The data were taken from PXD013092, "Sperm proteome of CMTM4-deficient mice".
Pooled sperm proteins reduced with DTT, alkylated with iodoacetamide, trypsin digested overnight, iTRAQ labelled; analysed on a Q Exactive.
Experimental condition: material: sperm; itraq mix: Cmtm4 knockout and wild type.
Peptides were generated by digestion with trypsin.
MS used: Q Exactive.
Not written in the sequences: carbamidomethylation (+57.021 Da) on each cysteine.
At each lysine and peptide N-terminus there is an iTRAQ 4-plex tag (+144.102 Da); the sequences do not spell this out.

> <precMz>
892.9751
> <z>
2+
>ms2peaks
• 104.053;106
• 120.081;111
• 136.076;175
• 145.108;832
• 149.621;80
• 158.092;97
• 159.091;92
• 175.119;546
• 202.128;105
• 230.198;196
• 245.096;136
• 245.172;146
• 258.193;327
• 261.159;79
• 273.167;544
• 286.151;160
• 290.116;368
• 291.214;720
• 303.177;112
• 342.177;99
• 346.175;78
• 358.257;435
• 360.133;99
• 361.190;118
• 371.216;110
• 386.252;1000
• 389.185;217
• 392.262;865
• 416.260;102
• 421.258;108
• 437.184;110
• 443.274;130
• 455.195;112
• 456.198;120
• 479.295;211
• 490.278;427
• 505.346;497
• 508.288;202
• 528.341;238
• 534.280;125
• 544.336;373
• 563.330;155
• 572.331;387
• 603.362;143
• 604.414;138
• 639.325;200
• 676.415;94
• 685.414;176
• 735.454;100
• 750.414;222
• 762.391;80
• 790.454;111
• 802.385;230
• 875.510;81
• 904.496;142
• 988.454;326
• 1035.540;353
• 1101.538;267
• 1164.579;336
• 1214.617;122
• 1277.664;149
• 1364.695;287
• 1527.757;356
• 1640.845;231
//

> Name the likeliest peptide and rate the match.
IYSLEMNNIFIQR (confident)

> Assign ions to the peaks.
{"175.119": "y1", "303.177": "y2", "416.260": "y3", "563.330": "y4", "676.415": "y5", "790.454": "y6", "904.496": "y7", "1035.540": "y8", "1164.579": "y9", "1277.664": "y10", "1364.695": "y11", "1527.757": "y12", "258.193": "b1", "421.258": "b2", "508.288": "b3", "750.414": "b5", "158.092": "y1-NH3", "286.151": "y2-NH3", "490.278": "b3-H2O", "603.362": "b4-H2O", "230.198": "a1", "342.177": "internal-NNI", "360.133": "internal-MNN", "104.053": "imm M", "120.081": "imm F", "136.076": "imm Y", "145.108": "cleaved tag"}